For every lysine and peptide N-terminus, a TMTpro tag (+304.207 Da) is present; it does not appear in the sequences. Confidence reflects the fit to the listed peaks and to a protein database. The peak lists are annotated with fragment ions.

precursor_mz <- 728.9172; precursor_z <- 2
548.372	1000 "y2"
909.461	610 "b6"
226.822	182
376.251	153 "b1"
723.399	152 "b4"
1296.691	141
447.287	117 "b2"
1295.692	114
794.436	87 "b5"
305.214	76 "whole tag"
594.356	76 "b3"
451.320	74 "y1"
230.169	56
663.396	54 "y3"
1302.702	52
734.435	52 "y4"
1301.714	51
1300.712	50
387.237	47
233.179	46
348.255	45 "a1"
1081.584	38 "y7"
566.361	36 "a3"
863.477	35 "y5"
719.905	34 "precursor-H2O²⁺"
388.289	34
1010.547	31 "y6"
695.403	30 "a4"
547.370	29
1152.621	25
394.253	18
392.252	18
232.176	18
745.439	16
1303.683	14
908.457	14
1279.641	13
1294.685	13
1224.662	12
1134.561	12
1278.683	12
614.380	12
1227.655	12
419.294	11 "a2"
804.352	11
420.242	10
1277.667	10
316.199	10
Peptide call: AAFEADPK - confident, 99%
PTMs: only the fixed ones
Precursor error: -1.4 ppm
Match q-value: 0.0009
Protein: Uncharacterized protein (Bd0075, Q6MRK3)
Position in protein: 534-541

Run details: Taxon: Bdellovibrio bacteriovorus HD100. Enzymatic digestion was performed using trypsin. Instrument = Orbitrap Fusion Lumos.